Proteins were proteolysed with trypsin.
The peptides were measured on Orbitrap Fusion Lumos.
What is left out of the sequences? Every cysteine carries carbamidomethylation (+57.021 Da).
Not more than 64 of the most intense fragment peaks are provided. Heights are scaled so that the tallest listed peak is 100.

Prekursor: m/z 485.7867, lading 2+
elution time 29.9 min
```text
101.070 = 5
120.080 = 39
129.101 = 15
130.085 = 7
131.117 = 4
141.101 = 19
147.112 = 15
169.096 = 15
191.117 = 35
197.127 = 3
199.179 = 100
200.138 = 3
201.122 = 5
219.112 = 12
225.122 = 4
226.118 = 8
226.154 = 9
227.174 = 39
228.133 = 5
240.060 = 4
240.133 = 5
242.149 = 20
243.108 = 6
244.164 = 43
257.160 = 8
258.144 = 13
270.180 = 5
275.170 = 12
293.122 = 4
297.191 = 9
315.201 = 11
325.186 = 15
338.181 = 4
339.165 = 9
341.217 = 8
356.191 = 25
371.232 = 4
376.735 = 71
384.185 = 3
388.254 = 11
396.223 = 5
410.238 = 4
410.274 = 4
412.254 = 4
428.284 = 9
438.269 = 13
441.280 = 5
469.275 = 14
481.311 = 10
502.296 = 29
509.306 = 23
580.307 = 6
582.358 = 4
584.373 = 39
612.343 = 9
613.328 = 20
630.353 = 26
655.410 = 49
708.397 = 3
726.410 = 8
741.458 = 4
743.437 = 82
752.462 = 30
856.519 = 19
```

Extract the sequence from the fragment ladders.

For the precursor at m/z 485.7867 in charge state 2+, the neutral mass is 969.559 Da.

y series, read from the C-terminus, starting from water plus a proton (19.018):
y1 147.112: +128.094 = K
y2 244.164: +97.052 = P
y3 315.201: +71.037 = A
y4 428.284: +113.083 = L/I
y? 584.373: +156.089 = a gap that could be R, or G + V
y? 655.410: +71.037 = A
y? 752.462: +97.052 = P
From the last y ion to the whole peptide (MH+): 218.10 = a gap that could be A + F

From these steps alone: <218.10>PA<156.089>LAPK. Leu and Ile weigh the same, so both are written L.

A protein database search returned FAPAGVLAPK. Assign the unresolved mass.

218.10 Da is FA, whose residues add up to 218.106.
156.089 Da is GV, whose residues add up to 156.090.
The whole peptide comes to 969.565 Da, against 969.559 measured.

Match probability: 99%
Peak assignments: 120.080 = F immonium, 129.101 = y1-H2O, 130.085 = y1-NH3, 147.112 = y1, 191.117 = a2, 219.112 = b2, 226.118 = internal-PAG, 226.154 = y2-H2O, 228.133 = internal-AGV, 240.133 = internal-APA, 244.164 = y2, 270.180 = internal-GVL, 297.191 = y3-H2O, 315.201 = y3, 325.186 = internal-PAGV, 341.217 = internal-AGVL, 376.735 = y8(2+), 410.274 = y4-H2O, 412.254 = y9(2+), 428.284 = y4, 438.269 = internal-PAGVL, 509.306 = internal-PAGVLA, 584.373 = y6, 655.410 = y7, 752.462 = y8
Likely also present: LLLQNLQK, charge 2, m/z 485.31; its peaks: 227.174 = b2, 275.170 = y2, 388.254 = y3, 502.296 = y4, 582.358 = b5, 630.353 = y5, 743.437 = y6, 856.519 = y7